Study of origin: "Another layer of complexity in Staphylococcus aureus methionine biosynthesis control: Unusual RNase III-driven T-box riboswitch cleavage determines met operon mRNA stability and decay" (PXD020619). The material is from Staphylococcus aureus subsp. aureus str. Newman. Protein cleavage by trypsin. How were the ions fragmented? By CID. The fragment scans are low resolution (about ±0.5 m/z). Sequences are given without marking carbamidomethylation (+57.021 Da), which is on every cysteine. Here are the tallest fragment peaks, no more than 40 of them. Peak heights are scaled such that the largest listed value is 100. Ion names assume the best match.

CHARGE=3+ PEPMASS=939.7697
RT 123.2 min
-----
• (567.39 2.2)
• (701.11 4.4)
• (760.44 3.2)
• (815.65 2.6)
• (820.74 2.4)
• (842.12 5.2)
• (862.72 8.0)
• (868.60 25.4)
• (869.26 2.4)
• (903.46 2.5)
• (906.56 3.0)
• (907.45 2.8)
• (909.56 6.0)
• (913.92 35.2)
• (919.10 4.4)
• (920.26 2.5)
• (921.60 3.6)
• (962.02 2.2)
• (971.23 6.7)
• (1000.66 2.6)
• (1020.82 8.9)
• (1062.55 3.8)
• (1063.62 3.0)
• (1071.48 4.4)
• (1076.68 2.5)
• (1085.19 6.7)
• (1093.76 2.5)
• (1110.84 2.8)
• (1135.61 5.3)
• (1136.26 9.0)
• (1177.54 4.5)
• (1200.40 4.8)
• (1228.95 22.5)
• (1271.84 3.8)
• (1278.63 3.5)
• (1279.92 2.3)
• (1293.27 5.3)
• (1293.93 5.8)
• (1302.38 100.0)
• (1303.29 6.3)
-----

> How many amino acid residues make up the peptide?
23 residues.

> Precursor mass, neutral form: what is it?
Mass (neutral) 2816.287 Da, computed as (m/z − 1.00728) × 3.

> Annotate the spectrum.
- y13^2, 842.12
- y21^3, 868.60
- y15^2, 971.23
- b17^2, 1000.66
- y16^2, 1020.82
- y8, 1062.55
- y8+i, 1063.62
- b18^2, 1093.76
- y9, 1177.54
- y19^2, 1200.40
- y20^2, 1228.95
- b21^2, 1271.84
- y10, 1278.63
- y21^2, 1302.38

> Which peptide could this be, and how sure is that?
TIFGETEVEEYKLTDEDWENIEK
Posterior probability: 0.99

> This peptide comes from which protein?
Lipoate--protein ligase 1 (SAV1028, A0A0H3JR16), residues 205 to 227.

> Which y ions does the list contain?
y8, y9, y10, y13, y15, y16, y19, y20 and y21.

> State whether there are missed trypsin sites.
Yes; the enzyme missed 1, after K12.

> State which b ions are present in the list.
b17, b18 and b21.